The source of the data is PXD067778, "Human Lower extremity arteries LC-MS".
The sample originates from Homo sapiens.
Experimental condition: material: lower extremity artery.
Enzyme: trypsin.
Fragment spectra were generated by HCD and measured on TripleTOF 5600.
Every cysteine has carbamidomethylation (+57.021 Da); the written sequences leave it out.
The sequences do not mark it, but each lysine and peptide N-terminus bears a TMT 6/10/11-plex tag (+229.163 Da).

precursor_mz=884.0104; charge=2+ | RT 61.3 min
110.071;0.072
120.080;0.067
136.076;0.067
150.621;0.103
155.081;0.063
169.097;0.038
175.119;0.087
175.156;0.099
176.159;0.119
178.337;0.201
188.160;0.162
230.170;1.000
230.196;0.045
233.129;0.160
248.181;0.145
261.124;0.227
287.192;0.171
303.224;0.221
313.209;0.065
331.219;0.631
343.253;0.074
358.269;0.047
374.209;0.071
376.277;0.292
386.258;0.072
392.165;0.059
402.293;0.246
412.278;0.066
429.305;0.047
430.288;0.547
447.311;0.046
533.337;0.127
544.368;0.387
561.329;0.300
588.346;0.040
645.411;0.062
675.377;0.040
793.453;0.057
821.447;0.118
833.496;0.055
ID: TVMPYISTTPAK (secure)
PTMs: only the fixed ones
Monoisotopic mass: 1766.0054 Da
Error: +0.5 ppm
Bonds covered: 9 of 11
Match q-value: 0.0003
Protein: Integrin beta-1 (ITGB1, P05556)
Organism: Homo sapiens
Assignments: immonium Y at 136.076, int. PA at 169.097, intact tag at 230.170, int. PY-CO at 233.129, int. PY at 261.124, a1 at 303.224, b1 at 331.219, y1-H2O at 358.269, int. PYI at 374.209, y1 at 376.277, int. MPY at 392.165, a2 at 402.293, b2-H2O at 412.278, y2-H2O at 429.305, b2 at 430.288, y2 at 447.311, a3 at 533.337, y3 at 544.368, b3 at 561.329, y4 at 645.411, a5 at 793.453, b5 at 821.447, y6 at 833.496